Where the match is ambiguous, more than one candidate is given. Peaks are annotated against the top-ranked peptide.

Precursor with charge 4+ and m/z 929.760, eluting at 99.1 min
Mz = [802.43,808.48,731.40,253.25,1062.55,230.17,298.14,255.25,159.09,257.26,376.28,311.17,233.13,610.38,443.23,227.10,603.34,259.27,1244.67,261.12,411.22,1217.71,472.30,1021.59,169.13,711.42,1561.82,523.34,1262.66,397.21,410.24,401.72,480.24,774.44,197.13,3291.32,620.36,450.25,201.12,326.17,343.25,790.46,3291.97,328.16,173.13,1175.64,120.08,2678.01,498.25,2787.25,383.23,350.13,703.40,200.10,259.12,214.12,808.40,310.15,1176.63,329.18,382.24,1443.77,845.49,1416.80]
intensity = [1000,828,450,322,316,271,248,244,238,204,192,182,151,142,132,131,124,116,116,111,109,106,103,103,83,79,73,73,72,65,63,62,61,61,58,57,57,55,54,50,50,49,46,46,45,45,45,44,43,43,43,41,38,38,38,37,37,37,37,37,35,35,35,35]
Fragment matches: y1 376.28 | y2 523.34 | y3 610.38 | y4 711.42 | y5 808.48 | y7 1021.59 | y9 1217.71 | y11 1416.80 | b1 343.25 | b2 472.30 | b3 603.34 | b4 731.40 | b5 802.43 | b7 1062.55 | b9 1262.66 | b11 1561.82 | y5-H2O 790.46 | a4 703.40 | a5 774.44 | int(PV-CO) 169.13 | int(IS-CO) 173.13 | int(PV) 197.13 | int(QA) 200.10 | int(IS) 201.12 | int(VN) 214.12 | int(PE) 227.10 | int(PY-CO) 233.13 | int(PY) 261.12 | int(PEA) 298.14 | int(PVN) 311.17 | int(QAQ) 328.16 | int(SIQ) 329.18 | int(PVNV) 410.24 | int(PEAL) 411.22 | int(PEALS) 498.25 | immonium F 120.08 | immonium W 159.09 | cleaved tag 230.17
Candidate: (tmt)-LEMQAPYISIWPEALSIQAQPVNVPTSFK(tmt)
Confidence: 0.99
Molecular formula: C167[13C]8H273N37[15N]2O47S | Share of listed intensity explained: 74% | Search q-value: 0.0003 | Organism: Pisum sativum | Order taken from the database: P6-Y7, I8-S9, I10-W11, P12-Q18, A19-Q20, P21-V22, N23-V24

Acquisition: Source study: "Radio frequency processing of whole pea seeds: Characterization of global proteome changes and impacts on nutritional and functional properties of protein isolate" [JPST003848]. Sample organism: Lathyrus oleraceus subsp. oleraceus. Recorded for this sample: material: seed protein isolate. Protease used: trypsin. Analysis was carried out on Q Exactive.